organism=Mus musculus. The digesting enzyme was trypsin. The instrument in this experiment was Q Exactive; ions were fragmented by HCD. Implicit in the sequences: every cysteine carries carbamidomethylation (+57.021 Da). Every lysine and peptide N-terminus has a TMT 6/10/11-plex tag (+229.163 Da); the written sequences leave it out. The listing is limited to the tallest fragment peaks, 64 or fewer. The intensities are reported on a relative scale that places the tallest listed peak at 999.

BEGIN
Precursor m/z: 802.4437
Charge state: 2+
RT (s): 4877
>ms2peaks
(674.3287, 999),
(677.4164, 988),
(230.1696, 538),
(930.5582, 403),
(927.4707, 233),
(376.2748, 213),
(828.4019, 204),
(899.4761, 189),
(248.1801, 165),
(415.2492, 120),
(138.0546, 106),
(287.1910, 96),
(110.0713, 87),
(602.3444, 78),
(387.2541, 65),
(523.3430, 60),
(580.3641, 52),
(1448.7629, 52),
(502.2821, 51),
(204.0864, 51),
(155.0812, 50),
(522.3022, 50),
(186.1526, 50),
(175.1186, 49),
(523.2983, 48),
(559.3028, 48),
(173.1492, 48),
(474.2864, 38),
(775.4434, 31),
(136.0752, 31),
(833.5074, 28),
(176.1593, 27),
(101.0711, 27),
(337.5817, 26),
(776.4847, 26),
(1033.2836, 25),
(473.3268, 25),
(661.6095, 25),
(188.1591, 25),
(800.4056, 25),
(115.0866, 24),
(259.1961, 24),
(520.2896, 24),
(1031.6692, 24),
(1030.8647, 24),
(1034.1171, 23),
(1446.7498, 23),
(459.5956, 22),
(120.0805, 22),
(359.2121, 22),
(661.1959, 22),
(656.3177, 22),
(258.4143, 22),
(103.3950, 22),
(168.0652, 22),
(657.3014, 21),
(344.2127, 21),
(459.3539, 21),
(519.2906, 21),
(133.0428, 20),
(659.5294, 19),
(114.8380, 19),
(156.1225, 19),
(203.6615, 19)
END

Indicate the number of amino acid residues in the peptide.
Number of residues: 12.

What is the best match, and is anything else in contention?
GQSGDPGVPGFK
Confidence: very high

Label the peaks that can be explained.
674.3287 [b5]; 677.4164 [y4]; 230.1696 [whole tag]; 930.5582 [y7]; 927.4707 [b8]; 376.2748 [y1]; 828.4019 [b7]; 899.4761 [a8]; 415.2492 [b2]; 287.1910 [b1]; 387.2541 [a2]; 523.3430 [y2]; 580.3641 [y3]; 502.2821 [b3]; 155.0812 [internal PG]; 523.2983 [y8 2+]; 559.3028 [b4]; 474.2864 [a3]; 833.5074 [y6]; 101.0711 [imm Q]; 776.4847 [y5]; 800.4056 [a7]; 259.1961 [a1]; 120.0805 [imm F]; 656.3177 [b5-H2O]; 657.3014 [b5-NH3]

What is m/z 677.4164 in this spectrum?
The signal at m/z 677.4164 is annotated y4: the last 4 residues (PGFK), charge 1+.